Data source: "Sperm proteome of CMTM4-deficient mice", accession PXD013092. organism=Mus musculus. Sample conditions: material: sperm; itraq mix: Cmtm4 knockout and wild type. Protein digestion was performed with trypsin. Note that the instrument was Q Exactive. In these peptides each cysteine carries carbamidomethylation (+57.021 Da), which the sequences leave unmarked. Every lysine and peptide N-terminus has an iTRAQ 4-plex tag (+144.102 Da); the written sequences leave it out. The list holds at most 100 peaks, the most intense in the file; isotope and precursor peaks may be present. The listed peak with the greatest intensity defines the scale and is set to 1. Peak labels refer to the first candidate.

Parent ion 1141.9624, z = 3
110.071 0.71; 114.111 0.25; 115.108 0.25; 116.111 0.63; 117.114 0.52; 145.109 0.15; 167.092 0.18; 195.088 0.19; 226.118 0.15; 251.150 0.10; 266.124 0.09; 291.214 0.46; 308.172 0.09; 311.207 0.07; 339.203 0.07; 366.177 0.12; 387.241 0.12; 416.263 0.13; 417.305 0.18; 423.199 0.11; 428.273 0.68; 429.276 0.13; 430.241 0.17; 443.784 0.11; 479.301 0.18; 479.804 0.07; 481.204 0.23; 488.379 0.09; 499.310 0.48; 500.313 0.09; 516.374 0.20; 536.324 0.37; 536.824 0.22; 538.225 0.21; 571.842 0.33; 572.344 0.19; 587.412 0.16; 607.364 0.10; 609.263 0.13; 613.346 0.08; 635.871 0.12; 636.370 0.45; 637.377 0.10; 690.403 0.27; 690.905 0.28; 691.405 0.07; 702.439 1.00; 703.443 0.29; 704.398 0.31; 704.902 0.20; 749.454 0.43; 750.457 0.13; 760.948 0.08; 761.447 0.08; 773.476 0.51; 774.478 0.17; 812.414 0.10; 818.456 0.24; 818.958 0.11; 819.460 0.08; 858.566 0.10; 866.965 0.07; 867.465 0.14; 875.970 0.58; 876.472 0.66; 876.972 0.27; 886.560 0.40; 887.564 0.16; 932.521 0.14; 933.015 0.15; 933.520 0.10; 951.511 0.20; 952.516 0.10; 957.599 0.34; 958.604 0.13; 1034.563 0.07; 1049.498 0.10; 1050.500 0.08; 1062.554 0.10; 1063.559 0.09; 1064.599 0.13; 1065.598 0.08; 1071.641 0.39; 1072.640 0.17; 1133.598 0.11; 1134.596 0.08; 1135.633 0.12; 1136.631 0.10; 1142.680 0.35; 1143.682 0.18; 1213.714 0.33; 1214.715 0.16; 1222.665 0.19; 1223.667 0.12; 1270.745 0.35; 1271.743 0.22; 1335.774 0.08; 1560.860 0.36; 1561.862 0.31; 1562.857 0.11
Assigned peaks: Imm-H (110.071), tag reporter (114.111), tag reporter (115.108), tag reporter (116.111), tag reporter (117.114), whole tag (145.109), int GH-CO (167.092), int GH (195.088), int PGA (226.118), int HL (251.150), int AGH (266.124), y1 (291.214), int GHL (308.172), int LPGA (339.203), int HLD (366.177), b5(2+) (387.241), b1 (417.305), int GHLD (423.199), y2 (428.273), y2 13C (429.276), b6(2+) (443.784), b7(2+) (479.301), b7(2+) 13C (479.804), int HLDD (481.204), a2 (488.379), y3 (499.310), y3 13C (500.313), b2 (516.374), b8(2+) (536.324), b8(2+) 13C (536.824), b9(2+) (571.842), b9(2+) 13C (572.344), b3 (587.412), b10(2+) (607.364), b11(2+) (635.871), y4 (636.370), y4 13C (637.377), b4 (702.439), b4 13C (703.443), b12(2+) (704.398), b12(2+) 13C (704.902), y5 (749.454), y5 13C (750.457), b13(2+) (760.948), b13(2+) 13C (761.447), b5 (773.476), b5 13C (774.478), b14(2+) (818.456), b14(2+) 13C (818.958), b14(2+) 13C2 (819.460), a6 (858.566), b15-H2O(2+) (866.965), b15(2+) (875.970), b15(2+) 13C (876.472), b15(2+) 13C2 (876.972), b6 (886.560), b6 13C (887.564), y7 (951.511), y7 13C (952.516), b7 (957.599), b7 13C (958.604), y8 (1064.599), y8 13C (1065.598), b8 (1071.641), b8 13C (1072.640), y9 (1135.633), y9 13C (1136.631), b10 (1213.714), b10 13C (1214.715), y10 (1222.665), y10 13C (1223.667), b11 (1270.745), b11 13C (1271.743), y14 (1560.860), y14 13C (1561.862), y14 13C2 (1562.857)
Top candidate: KVADALANAAGHLDDLPGALSALSDLHAHK 99%
PTMs: only the fixed ones
Molecular formula: C142[13C]9H247N42[15N]3O45
Calculated monoisotopic mass: 3422.8636 Da
Error: +0.5 ppm
Share of listed intensity explained: 85%
Cleavages seen: 25 of 29
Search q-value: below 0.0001
Precursor neutral mass: 3422.865 Da
Order taken from the database: P17-L20, S24-D25